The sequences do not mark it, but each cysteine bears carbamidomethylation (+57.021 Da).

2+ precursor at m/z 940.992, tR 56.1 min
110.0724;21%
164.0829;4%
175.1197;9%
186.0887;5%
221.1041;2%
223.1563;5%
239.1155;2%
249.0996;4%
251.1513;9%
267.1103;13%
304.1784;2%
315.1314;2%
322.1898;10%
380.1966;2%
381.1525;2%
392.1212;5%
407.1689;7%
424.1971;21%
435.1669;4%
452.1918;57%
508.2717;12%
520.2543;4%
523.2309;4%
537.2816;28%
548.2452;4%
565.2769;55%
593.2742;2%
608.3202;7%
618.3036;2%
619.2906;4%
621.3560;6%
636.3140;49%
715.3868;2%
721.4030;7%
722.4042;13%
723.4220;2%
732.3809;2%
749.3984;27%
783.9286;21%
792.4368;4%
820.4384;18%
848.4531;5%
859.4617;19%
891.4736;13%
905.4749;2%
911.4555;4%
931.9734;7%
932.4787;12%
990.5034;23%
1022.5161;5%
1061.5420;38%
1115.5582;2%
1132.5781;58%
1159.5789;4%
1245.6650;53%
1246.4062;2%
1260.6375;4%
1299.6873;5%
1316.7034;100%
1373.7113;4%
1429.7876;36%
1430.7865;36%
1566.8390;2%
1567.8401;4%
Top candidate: ANEHLALAAMHTLWFR
Assignment confidence: very strong
Modifications: none
Elemental formula: C86H129N25O21S
Calculated mass: 1879.9516 Da
Matched intensity: 94%
Cleavages seen: 15 of 15
Measured neutral mass: 1879.969 Da
Residues the ladder does not order: none
Interpreted peaks:
110.0724;21% <H immonium>
164.0829;4% <unknown>
175.1197;9% <y1>
186.0887;5% <b2>
221.1041;2% <HT-H2O internal>
223.1563;5% <HL-CO internal>
239.1155;2% <HT internal>
249.0996;4% <EH-H2O internal>
251.1513;9% <HL internal>
267.1103;13% <EH internal>
304.1784;2% <y2-H2O>
315.1314;2% <b3>
322.1898;10% <y2>
380.1966;2% <EHL internal>
381.1525;2% <NEH internal>
392.1212;5% <unknown>
407.1689;7% <unknown>
424.1971;21% <a4>
435.1669;4% <b4-NH3>
452.1918;57% <b4>
508.2717;12% <y3>
520.2543;4% <unknown>
523.2309;4% <unknown>
537.2816;28% <a5>
548.2452;4% <b5-NH3>
565.2769;55% <b5>
593.2742;2% <unknown>
608.3202;7% <a6>
618.3036;2% <b6-H2O>
619.2906;4% <b6-NH3>
621.3560;6% <y4>
636.3140;49% <b6>
715.3868;2% <unknown>
721.4030;7% <a7>
722.4042;13% <y5>
723.4220;2% <unknown>
732.3809;2% <unknown>
749.3984;27% <b7>
783.9286;21% <y13++>
792.4368;4% <a8>
820.4384;18% <b8>
848.4531;5% <y14++>
859.4617;19% <y6>
891.4736;13% <b9>
905.4749;2% <y15++>
911.4555;4% <unknown>
931.9734;7% <unknown>
932.4787;12% <prec-NH3++>
990.5034;23% <y7>
1022.5161;5% <b10>
1061.5420;38% <y8>
1115.5582;2% <y9-NH3>
1132.5781;58% <y9>
1159.5789;4% <b11>
1245.6650;53% <y10>
1246.4062;2% <unknown>
1260.6375;4% <unknown>
1299.6873;5% <y11-NH3>
1316.7034;100% <y11>
1373.7113;4% <b13>
1429.7876;36% <y12>
1430.7865;36% <y12 iso1>
1566.8390;2% <y13>
1567.8401;4% <unknown>

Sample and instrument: Species: Homo sapiens. Digestion of the proteins employed trypsin. Fragment ions were generated by HCD.